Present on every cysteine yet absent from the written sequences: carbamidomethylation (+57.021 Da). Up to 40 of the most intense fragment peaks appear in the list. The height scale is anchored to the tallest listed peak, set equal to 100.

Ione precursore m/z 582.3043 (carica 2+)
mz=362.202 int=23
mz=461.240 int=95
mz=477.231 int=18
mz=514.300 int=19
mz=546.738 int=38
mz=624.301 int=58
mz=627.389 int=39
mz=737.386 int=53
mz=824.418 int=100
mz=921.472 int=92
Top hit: ELPSIFDGSAK [high]
Modifications: none
Calculated monoisotopic mass: 1162.5870 Da
Matched intensity: 82%
Observed mass: 1162.594 Da
Stretches of unproven order: E1-L2, G8-K11
Interpreted peaks:
mz=362.202 int=23 [y4]
mz=461.240 int=95 [y9^2+]
mz=477.231 int=18 [y5]
mz=514.300 int=19 [unknown]
mz=546.738 int=38 [unknown]
mz=624.301 int=58 [y6]
mz=627.389 int=39 [unknown]
mz=737.386 int=53 [y7]
mz=824.418 int=100 [y8]
mz=921.472 int=92 [y9]

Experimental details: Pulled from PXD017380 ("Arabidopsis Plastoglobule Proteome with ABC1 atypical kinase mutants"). Sample source (organism): Arabidopsis thaliana. Experimental condition: strain: Col-0; time: 2.5 weeks growth; medium: soil, 16 hour photoperiod. The digestion used trypsin. Acquisition was done on Q Exactive.